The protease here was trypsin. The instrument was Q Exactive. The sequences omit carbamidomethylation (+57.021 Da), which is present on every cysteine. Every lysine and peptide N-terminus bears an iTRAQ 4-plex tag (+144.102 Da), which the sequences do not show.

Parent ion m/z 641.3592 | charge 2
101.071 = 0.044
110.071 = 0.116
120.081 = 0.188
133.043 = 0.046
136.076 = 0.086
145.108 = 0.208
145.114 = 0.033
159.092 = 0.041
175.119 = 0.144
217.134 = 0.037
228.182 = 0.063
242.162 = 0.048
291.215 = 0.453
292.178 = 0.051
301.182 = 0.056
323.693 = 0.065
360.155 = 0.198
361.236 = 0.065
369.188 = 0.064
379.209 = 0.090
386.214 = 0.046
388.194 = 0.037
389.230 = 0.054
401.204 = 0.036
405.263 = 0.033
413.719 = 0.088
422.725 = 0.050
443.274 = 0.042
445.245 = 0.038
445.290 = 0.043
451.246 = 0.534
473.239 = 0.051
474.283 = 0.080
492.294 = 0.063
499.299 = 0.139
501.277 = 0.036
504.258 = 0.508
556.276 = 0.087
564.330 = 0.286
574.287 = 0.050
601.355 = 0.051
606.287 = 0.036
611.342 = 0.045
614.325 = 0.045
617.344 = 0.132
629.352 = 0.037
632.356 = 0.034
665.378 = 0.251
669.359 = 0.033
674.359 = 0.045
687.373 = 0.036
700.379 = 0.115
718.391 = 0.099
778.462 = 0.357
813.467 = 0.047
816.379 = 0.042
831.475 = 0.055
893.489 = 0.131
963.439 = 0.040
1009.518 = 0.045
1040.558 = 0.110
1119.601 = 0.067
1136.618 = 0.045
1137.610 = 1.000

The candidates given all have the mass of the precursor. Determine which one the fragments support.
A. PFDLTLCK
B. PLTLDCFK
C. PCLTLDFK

It's A: PFDLTLCK.

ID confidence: 0.99
Fragment ions: 291.22 = y1 | 451.25 = y2 | 564.33 = y3 | 665.38 = y4 | 778.46 = y5 | 893.49 = y6 | 1040.56 = y7 | 242.16 = b1 | 389.23 = b2 | 504.26 = b3 | 617.34 = b4 | 718.39 = b5 | 831.48 = b6 | 700.38 = b5-H2O | 813.47 = b6-H2O | 361.24 = a2 | 632.36 = parent-H2O(2+) | 120.08 = imm. F | 133.04 = imm. C(cam) | 145.11 = tag ion